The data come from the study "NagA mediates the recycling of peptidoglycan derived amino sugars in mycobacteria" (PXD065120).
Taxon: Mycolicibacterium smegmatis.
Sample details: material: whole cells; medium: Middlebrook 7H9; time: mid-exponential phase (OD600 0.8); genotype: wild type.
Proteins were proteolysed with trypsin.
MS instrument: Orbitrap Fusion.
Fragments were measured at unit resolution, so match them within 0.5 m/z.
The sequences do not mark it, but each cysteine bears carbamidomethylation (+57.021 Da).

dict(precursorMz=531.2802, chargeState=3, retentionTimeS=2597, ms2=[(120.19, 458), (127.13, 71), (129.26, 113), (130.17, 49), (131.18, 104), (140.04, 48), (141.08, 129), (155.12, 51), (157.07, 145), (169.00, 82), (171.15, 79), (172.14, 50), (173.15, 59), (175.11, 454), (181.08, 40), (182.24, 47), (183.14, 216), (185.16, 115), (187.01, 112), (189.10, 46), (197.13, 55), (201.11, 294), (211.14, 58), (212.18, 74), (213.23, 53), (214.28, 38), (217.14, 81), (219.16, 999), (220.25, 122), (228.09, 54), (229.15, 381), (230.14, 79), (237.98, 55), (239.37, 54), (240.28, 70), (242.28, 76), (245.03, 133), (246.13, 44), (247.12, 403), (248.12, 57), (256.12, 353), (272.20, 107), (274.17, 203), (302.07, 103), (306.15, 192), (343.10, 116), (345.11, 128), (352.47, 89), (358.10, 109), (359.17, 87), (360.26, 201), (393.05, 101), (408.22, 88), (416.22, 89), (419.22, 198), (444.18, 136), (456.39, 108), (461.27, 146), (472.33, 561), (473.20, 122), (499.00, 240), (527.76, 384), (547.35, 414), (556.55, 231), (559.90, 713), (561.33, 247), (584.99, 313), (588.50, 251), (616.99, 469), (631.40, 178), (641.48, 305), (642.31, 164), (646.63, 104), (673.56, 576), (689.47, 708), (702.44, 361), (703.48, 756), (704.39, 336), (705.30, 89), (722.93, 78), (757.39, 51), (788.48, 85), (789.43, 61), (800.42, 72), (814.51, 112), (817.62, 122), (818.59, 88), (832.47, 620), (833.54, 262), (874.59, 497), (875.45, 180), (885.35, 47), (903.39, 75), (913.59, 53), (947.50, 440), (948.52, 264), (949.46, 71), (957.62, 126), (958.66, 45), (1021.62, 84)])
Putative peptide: FVLGGPM(ox)GDAGLTGRK - 99%
Modifications: oxidation on M7
Elemental formula: C69H114N20O21S
Calculated mass: 1590.8188 Da
Mass error: -0.0 ppm
Backbone bonds with an ion: 10 of 15
Protein: S-adenosylmethionine synthase (metK, A0QWT3)
Location: 247-262
Precursor neutral mass: 1590.819 Da
Explained peaks:
Imm-F: 120.19
a(2): 219.16
b(2)-H2O: 229.15
b(2): 247.12
y(3) or b(3): 360.26
y(4): 461.27
b(10)-H2O^2+: 472.33
y(11)^2+: 559.90
y(12)^2+: 588.50
y(13)^2+ or b(13)^2+: 616.99
y(6): 631.40
y(14)^2+: 673.56
y(7): 702.44
y(15)^2+: 722.93
b(8)-H2O: 757.39
y(8): 817.62
y(9): 874.59
y(9) 13C: 875.45
y(10): 1021.62